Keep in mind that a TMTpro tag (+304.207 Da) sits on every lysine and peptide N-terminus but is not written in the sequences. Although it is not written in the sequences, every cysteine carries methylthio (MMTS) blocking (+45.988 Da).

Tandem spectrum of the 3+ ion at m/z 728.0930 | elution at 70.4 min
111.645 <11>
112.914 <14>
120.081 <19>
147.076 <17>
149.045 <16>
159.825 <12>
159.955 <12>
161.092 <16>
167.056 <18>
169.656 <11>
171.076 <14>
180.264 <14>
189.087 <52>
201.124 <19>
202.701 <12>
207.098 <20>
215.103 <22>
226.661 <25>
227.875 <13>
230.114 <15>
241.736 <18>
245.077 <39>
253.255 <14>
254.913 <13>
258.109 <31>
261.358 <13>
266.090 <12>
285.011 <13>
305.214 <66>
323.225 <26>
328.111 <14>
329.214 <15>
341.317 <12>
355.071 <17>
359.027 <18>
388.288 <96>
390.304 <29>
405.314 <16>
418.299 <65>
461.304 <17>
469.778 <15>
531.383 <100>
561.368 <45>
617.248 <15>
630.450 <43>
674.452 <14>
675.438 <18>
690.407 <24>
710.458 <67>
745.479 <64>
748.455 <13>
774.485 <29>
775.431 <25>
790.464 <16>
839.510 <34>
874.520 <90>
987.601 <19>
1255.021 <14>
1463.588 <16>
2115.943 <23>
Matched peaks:
y2-H2O: 189.087
y2: 207.098
whole tag: 305.214
a1: 390.304
b1: 418.299
b2: 531.383
b3: 630.450
LKQ internal: 674.452
ELK internal: 675.438
KQE internal: 690.407
b7++: 710.458
b4: 745.479
b8++: 774.485
DELK internal: 790.464
b5: 874.520
b6: 987.601
Match: IIVDELKQEVISTS
Match probability: 99%
Mods: only the fixed ones; Calculated monoisotopic mass: 2181.2753 Da; Error: -8.3 ppm; Intensity explained: 45%; Bonds covered: 9 of 13; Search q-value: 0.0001; From protein: Small ribosomal subunit protein RACK1 (RACK1, P63244); Position in protein: 265-278; Measured neutral mass: 2181.257 Da; Specificity: one end was not made by the enzyme; Order not fixed by the main ion series: E9-S12, T13-S14

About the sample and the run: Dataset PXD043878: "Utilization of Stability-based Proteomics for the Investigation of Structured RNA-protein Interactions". Source species: Homo sapiens. The sample: strain: LNCaP; material: nuclear lysate. The protein sample was treated with trypsin for digestion. These are HCD spectra acquired on Orbitrap Exploris 480.